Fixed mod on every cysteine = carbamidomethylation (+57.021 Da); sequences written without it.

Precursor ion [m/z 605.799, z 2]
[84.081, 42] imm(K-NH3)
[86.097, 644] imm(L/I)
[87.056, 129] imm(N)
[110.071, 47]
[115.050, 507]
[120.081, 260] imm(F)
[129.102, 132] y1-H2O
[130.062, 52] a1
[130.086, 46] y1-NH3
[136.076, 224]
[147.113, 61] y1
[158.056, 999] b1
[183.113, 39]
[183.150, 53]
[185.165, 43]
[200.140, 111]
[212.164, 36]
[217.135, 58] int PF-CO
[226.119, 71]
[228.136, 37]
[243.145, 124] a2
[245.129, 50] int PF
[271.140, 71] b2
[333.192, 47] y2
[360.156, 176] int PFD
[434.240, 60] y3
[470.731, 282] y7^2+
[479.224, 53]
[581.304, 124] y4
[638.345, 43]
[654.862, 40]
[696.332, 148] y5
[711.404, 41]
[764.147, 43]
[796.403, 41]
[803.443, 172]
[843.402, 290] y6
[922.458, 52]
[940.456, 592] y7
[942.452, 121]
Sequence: (+43.01)-NLPFDFTWK [0.99]
PTMs: carbamylation on the N-terminus; Molecular formula: C59H79N13O15; Theoretical neutral mass: 1209.5819 Da; Backbone bonds with an ion: 8 of 8; From protein: Heterogeneous nuclear ribonucleoprotein M (HNRNPM, P52272); Position in protein: 659-667; Order not shown by the fragments: none

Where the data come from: organism=Homo sapiens. Sample details: strain: U2OS; treatment: untreated; time: 0 h; extract: His10-SUMO-2 conjugate purification (denaturing). Proteins were proteolysed with trypsin. Fragmented using HCD.